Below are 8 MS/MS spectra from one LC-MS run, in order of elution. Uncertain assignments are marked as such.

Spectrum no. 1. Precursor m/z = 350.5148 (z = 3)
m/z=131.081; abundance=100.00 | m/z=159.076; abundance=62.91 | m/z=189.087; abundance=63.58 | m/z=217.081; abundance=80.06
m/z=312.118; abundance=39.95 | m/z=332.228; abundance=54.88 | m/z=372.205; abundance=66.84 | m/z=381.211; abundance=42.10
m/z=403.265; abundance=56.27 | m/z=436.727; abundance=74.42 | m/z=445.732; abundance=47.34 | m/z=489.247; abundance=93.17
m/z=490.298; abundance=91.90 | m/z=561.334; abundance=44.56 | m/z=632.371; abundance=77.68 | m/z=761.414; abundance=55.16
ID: ASEEAASAGKK picked at isotope +1, 95%; or ASEEASAAGKK picked at isotope +1, 5%
The evidence is split between these peptides.
Matched intensity: 96%; Precursor neutral mass: 1048.523 Da (M+1 peak); Residues whose order the peaks leave open: G9-K11
Annotated peaks for the first candidate: 131.081 a2; 489.247 y10²⁺; 490.298 y5; 217.081 int(SE); 632.371 y7; 436.727 y9-H2O²⁺; 372.205 y8-H2O²⁺; 189.087 int(SE-CO); 159.076 b2; 403.265 y4; 761.414 y8; 332.228 y3; 445.732 y9²⁺; 561.334 y6; 381.211 y8²⁺

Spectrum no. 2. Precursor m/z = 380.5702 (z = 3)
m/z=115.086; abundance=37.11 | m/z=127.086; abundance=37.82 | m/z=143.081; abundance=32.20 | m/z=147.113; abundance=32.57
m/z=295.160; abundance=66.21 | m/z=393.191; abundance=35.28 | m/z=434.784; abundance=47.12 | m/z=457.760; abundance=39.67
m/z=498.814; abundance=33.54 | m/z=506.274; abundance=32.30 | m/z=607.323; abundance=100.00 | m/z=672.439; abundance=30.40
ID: AAGAPVKVNIAK picked at isotope +1, 90%
Matched intensity: 41%; Precursor neutral mass: 1138.689 Da (M+1 peak); Residues whose order the peaks leave open: G3-A4, P5-V6, K7-A11
Annotated peaks: 434.784 y8²⁺; 115.086 a2; 498.814 y10²⁺; 147.113 y1; 143.081 b2; 672.439 y6

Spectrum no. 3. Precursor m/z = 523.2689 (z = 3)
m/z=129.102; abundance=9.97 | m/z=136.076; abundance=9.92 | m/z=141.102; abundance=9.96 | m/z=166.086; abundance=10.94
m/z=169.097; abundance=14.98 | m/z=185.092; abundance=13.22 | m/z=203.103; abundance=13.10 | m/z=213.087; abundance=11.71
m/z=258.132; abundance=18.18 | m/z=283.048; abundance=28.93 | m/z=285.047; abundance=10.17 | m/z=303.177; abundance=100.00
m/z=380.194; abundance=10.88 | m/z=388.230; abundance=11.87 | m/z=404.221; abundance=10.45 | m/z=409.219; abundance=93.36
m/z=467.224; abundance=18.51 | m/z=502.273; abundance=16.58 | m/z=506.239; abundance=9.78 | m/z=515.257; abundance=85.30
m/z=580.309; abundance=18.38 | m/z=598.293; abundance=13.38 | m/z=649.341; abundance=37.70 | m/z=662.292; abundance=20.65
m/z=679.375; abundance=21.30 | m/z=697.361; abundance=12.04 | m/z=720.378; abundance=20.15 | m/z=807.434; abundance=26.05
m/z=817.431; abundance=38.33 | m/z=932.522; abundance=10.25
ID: ISHELVQVM[Oxidation]PDNR[Methyl], 80%; or ISHELVQVM[Oxidation]PD[Methyl]NR, 5%
The site of the modification is ambiguous.
Precursor neutral mass: 1566.785 Da
Annotated peaks for the first candidate: 303.177 y2; 515.257 y4; 807.434 b7; 679.375 b6; 662.292 y5; 467.224 b4; 580.309 b5; 258.132 y4²⁺; 598.293 y5-CH4SO; 185.092 int(PD-CO); 697.361 y6-CH4SO; 213.087 int(PD); 380.194 int(HEL); 404.221 b7²⁺

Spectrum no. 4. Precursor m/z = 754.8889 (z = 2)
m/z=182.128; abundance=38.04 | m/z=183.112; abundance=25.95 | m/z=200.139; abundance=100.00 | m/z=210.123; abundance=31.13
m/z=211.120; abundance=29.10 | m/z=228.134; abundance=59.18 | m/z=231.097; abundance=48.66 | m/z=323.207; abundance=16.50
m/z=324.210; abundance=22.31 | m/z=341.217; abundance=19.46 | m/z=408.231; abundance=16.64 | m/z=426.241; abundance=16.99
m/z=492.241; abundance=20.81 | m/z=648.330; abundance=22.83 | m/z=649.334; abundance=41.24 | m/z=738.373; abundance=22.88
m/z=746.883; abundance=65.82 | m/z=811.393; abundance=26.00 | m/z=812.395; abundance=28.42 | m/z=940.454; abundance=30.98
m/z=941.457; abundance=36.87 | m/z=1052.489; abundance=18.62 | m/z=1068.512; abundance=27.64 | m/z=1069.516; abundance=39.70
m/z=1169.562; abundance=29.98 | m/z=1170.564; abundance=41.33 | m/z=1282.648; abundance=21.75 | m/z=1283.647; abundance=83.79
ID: QVLTQQYGVESTR, 85%
Matched intensity: 30%; Precursor neutral mass: 1507.763 Da; Residues whose order the peaks leave open: Q1-V2, T4-Q6, G8-V9, E10-R13
Annotated peaks: 200.139 a2; 228.134 b2; 210.123 b2-H2O; 811.393 y7; 648.330 y6; 492.241 y4; 341.217 b3; 323.207 b3-H2O

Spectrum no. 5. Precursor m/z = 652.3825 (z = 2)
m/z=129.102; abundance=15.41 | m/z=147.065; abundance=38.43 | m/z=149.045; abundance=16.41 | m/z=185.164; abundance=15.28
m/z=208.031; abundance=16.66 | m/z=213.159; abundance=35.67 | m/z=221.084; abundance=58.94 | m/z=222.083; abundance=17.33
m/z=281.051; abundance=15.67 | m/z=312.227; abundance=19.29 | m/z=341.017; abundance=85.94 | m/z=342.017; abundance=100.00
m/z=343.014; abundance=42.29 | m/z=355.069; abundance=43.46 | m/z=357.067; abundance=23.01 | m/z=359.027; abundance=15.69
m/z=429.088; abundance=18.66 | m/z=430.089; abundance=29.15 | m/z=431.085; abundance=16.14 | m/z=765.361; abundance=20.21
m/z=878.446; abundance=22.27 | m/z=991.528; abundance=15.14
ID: VLVLINGAYGQR picked at isotope +1, 90%
Matched intensity: 19%; Precursor neutral mass: 1302.750 Da (M+1 peak); Residues whose order the peaks leave open: V1-L2, N6-R12
Annotated peaks: 213.159 b2; 878.446 y8; 765.361 y7; 312.227 b3; 185.164 a2; 991.528 y9

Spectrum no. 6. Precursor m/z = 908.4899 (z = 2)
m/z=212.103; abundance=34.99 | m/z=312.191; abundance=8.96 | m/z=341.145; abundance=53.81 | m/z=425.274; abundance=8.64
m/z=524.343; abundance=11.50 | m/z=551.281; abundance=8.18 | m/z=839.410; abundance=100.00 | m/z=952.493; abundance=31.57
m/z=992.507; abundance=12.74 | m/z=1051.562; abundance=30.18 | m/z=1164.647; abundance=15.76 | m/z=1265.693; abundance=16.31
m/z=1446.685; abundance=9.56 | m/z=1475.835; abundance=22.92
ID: PNEPITLVIPASNHGTR, 90%
Matched intensity: 94%; Precursor neutral mass: 1814.965 Da; Residues whose order the peaks leave open: P1-N2, P4-I5, P10-R17
Annotated peaks: 839.410 y8; 341.145 b3; 212.103 b2; 952.493 y9; 1051.562 y10; 1475.835 y14; 1265.693 y12; 1164.647 y11; 524.343 int(PITLV); 312.191 int(PIT); 425.274 int(PITL); 551.281 b5

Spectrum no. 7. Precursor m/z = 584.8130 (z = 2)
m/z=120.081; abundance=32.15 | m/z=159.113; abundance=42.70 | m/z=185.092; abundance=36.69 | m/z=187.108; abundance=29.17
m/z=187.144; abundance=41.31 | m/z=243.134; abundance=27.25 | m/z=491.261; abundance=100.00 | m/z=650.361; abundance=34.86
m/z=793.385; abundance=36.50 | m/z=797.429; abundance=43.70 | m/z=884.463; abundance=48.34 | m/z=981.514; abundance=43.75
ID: SVPSFGLGTFR picked at isotope +1, 90%
Matched intensity: 80%; Precursor neutral mass: 1167.611 Da (M+1 peak); Residues whose order the peaks leave open: S1-V2, G6-R11
Annotated peaks: 491.261 y9²⁺; 884.463 y8; 981.514 y9; 797.429 y7; 159.113 a2; 185.092 int(PS); 650.361 y6; 120.081 imm. F; 187.108 b2

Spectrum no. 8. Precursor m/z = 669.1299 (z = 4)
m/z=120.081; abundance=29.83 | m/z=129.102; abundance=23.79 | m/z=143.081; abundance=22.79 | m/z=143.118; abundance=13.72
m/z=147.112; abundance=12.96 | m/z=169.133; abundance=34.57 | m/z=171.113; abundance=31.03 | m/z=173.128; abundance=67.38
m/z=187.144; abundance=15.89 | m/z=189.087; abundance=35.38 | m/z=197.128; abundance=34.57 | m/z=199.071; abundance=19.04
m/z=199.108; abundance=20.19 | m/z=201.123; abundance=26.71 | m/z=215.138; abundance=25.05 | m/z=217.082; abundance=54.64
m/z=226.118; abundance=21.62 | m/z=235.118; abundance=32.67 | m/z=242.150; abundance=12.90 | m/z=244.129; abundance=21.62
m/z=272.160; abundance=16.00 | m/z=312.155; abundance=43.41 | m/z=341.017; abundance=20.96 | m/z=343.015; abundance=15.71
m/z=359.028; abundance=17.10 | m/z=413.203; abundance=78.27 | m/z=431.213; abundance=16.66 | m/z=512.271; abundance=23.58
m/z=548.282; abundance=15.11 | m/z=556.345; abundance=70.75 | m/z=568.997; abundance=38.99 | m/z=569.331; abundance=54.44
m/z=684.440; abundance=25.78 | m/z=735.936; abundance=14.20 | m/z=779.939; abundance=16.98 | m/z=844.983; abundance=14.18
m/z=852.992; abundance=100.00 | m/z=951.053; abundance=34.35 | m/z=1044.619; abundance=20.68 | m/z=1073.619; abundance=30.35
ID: DTLTVAATPVPHAEILNFVKPQLAK, 90%
Matched intensity: 85%; Precursor neutral mass: 2672.490 Da; Residues whose order the peaks leave open: D1-T2, L3-T4, V5-T8, P9-V10, P11-H12, A13-L16, N17-V19, P21-A24
Annotated peaks: 852.992 y15²⁺; 413.203 b4-H2O; 556.345 y5; 217.082 b2; 569.331 y15³⁺ isotope; 312.155 b3-H2O; 568.997 y15³⁺; 189.087 a2; 169.133 int(PV-CO); 197.128 int(PV); 951.053 y17²⁺; 235.118 int(PH); 171.113 int(VA); 120.081 imm. F; 201.123 y2-NH3; 684.440 y6; 215.138 int(TL); 129.102 y1-H2O; 512.271 b5-H2O; 143.081 int(AA); 226.118 int(PQ); 244.129 int(AAT); 1044.619 y9; 199.108 int(TP); 199.071 b2-H2O; 431.213 b4; 272.160 int(TVA); 187.144 int(TL-CO); 548.282 int(PHAEI); 735.936 y13²⁺; 143.118 int(VA-CO); 147.112 y1; 242.150 int(QL)

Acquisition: Metaproteomic analysis of biological traces recovered from historical garments to identify proteins from humans, microbes and other organisms. Thirteen textile samples were analysed. Recorded for this sample: material: biological traces on historical clothing; extract: SDS-PAGE single band, trypsin digest. Enzyme: trypsin. MS instrument: Orbitrap Astral.